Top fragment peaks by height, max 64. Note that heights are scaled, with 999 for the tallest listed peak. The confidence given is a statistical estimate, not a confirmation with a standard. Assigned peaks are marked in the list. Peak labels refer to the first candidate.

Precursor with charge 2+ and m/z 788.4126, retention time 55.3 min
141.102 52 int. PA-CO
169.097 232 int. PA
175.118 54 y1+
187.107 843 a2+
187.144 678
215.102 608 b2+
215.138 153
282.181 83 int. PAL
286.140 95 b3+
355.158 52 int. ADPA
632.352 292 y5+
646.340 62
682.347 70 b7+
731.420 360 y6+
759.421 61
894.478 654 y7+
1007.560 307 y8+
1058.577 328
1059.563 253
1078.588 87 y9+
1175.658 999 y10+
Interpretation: DVADPALYVGTWLR (99%)
Calculated mass: 1574.8093 Da
Precursor mass error: +0.9 ppm
Intensity explained: 76%
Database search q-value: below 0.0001
Protein match: rRNA/tRNA methylase (RAM_13060, A0A9R0NUU4)
Protein's organism: Amycolatopsis mediterranei
Precursor neutral mass: 1574.811 Da
Order not shown by the fragments: D1-V2, G10-L13

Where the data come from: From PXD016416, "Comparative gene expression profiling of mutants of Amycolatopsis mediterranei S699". Sample organism: Amycolatopsis mediterranei S699. Experimental condition: material: cells. Peptides were produced with trypsin as the protease. The instrument was Q Exactive.